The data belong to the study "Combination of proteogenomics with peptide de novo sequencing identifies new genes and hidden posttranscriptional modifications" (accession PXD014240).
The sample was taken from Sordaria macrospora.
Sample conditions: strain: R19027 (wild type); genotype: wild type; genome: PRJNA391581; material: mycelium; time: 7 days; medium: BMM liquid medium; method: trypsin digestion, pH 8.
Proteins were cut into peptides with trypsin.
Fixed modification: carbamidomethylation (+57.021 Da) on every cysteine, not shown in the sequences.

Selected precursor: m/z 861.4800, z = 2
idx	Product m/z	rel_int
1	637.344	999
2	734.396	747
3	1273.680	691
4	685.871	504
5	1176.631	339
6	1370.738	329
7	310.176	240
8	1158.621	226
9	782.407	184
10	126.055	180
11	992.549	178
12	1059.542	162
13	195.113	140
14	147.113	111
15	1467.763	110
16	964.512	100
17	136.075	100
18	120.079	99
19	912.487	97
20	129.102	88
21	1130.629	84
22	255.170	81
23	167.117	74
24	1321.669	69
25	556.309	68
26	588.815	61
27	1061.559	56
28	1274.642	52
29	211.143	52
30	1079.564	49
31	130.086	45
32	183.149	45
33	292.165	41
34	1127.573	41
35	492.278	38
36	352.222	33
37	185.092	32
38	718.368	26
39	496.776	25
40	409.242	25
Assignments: 120.079 = immonium F, 129.102 = y(1)-H2O+, 130.086 = y(1)-NH3+, 136.075 = immonium Y, 147.113 = y(1)+, 167.117 = internal PP-CO, 183.149 = internal IP-CO, 185.092 = internal PS, 195.113 = internal PP, 211.143 = internal IP, 255.170 = b(2)+, 292.165 = y(2)-H2O+, 310.176 = y(2)+, 352.222 = b(3)+, 409.242 = y(3)+, 492.278 = internal PPSPL, 496.776 = y(8)++, 556.309 = y(4)+, 588.815 = y(10)++, 637.344 = y(11)++, 685.871 = y(12)++, 734.396 = y(13)++, 782.407 = y(6)+, 992.549 = y(8)+, 1061.559 = y(9)-H2O+, 1079.564 = y(9)+, 1158.621 = y(10)-H2O+, 1176.631 = y(10)+, 1273.680 = y(11)+, 1370.738 = y(12)+
Top candidate: [Acetyl]-VIPPPPSPLPEFVYK (99%)
Modified residues: acetylation on the N-terminus
Elemental formula: C86H128N16O21
Monoisotopic mass: 1720.9440 Da
Error: +0.8 ppm
Matched intensity: 86%
Backbone bonds with an ion: 11 of 14
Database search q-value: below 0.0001
Species: Sordaria macrospora
Order not fixed by the main ion series: V1-I2, P8-L9, P10-E11